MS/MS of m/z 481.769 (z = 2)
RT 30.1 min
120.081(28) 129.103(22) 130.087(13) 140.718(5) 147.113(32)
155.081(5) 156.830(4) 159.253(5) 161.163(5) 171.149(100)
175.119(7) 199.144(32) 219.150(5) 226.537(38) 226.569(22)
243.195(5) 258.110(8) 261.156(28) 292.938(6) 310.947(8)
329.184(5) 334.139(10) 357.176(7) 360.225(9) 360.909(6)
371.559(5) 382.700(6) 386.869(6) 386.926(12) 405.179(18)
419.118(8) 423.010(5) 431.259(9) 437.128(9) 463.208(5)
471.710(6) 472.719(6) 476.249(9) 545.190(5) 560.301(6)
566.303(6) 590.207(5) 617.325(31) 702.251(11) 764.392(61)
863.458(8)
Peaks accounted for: a2 = 171.149, y7 = 764.392, y1 = 147.113, b2 = 199.144, y6 = 617.325, y2 = 261.156, imm F = 120.081, y1-H2O = 129.103, internal FGEA = 405.179, y1-NH3 = 130.087, internal FGE = 334.139, y4 = 431.259, y3 = 360.225, internal GEA = 258.110, y8 = 863.458, internal GEAV = 357.176, y7++ = 382.700, y5 = 560.301
Top candidate: VVFGEAVNK
Conf.: almost certain, 99%
Not ruled out: -
Modified residues: none
Chemical formula: C44H71N11O13
Backbone bonds with an ion: 8 of 8
Observed mass: 961.523 Da
Residues the ladder does not order: none

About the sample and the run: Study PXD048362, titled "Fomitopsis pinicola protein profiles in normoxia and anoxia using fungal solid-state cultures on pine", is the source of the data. The sample was sourced from Fomitopsis pinicola. Peptides were generated by digestion with trypsin. What were the spectra measured on? Orbitrap Exploris 480.